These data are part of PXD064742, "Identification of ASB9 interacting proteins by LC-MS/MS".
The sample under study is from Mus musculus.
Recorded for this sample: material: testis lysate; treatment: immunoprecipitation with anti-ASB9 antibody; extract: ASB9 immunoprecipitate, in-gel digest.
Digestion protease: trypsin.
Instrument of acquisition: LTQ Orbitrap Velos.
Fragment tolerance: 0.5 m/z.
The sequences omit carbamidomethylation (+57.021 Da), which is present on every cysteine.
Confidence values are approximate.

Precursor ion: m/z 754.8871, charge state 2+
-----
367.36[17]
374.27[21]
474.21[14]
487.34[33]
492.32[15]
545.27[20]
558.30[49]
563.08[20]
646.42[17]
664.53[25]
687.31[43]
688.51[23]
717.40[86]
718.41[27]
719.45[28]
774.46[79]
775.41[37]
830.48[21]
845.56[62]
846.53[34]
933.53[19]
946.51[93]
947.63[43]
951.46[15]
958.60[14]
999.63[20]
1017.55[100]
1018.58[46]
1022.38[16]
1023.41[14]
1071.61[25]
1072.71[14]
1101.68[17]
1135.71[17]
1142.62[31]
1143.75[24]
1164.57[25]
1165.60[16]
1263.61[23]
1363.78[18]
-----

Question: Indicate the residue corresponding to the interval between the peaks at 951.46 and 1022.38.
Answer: The gap comes to 70.92. The residue that fits is alanine (A), residue mass 71.04.

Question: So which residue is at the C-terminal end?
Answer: R, arginine.

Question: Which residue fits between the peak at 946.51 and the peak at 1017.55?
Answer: The residue mass of alanine (A) is 71.04, which matches the gap of 71.04.

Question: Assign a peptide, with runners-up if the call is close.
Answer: SGSLFATASEALQAR
ID confidence: near certain, 99%

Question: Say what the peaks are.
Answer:
  1017.55 y10
  946.51 y9
  717.40 b8-H2O
  774.46 y7
  845.56 y8
  558.30 y5
  1018.58 y10 isotope
  687.31 y6
  947.63 y9 isotope
  775.41 y7 isotope
  846.53 y8 isotope
  487.34 y4
  718.41 b8-H2O isotope
  1164.57 y11
  1263.61 b13
  688.51 y6 isotope
  374.27 y3
  545.27 b6-H2O
  999.63 y10-H2O
  933.53 b10-H2O
  646.42 b7-H2O
  1135.71 b12
  1022.38 b11
  1165.60 y11 isotope
  492.32 b5
  951.46 b10
  474.21 b5-H2O

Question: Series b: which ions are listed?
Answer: b5, b10, b11, b12 and b13.

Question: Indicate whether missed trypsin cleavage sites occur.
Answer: It has none.